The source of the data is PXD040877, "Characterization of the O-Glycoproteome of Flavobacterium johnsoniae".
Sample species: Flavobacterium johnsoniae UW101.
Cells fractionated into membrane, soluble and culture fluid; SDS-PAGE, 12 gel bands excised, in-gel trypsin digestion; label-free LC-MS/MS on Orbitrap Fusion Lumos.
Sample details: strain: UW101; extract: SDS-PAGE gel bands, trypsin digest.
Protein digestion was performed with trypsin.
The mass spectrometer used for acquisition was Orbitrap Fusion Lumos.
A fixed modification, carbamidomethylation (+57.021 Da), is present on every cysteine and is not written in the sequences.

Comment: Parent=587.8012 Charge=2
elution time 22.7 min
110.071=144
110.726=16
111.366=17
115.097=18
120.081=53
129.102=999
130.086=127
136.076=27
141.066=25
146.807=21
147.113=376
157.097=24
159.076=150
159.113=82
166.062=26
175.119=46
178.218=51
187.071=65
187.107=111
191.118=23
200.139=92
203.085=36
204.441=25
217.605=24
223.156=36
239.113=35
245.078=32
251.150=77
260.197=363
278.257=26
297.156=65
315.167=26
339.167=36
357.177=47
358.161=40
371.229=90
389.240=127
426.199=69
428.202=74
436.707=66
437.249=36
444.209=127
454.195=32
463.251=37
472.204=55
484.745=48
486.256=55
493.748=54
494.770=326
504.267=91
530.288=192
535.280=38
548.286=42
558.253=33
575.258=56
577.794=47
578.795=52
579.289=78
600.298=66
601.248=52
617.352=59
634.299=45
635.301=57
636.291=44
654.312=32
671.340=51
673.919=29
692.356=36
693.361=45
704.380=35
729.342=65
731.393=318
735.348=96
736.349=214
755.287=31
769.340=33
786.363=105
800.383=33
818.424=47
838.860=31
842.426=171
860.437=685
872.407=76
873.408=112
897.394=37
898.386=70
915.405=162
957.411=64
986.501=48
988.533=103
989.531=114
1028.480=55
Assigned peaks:
147.113	y1
260.197	y2
389.240	y3
504.267	y4
617.352	y5
731.393	y6
860.437	y7
988.533	y8
494.770	y8^2
530.288	y9^2
187.071	b2
315.167	b3
444.209	b4
558.253	b5
671.340	b6
786.363	b7
915.405	b8
129.102	y1-H2O
130.086	y1-NH3
371.229	y3-H2O
486.256	y4-H2O
842.426	y7-H2O
297.156	b3-H2O
426.199	b4-H2O
654.312	b6-NH3
769.340	b7-NH3
897.394	b8-H2O
898.386	b8-NH3
159.076	a2
578.795	precursor-H2O^2
579.289	precursor-NH3^2
200.139	internal AK
245.078	internal DE
339.167	internal ENL-H2O
357.177	internal ENL
358.161	internal LDE
472.204	internal ENLD
989.531	y8+i
Candidates: {"DAKENLDEIK": "99%"}
Explained intensity: 67% | Bond coverage: 9 of 9 | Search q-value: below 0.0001 | Source protein: YD repeat protein (Fjoh_0606, A5FMC0) | Position in protein: 2714-2723 | Species: Flavobacterium johnsoniae | Observed mass: 1173.588 Da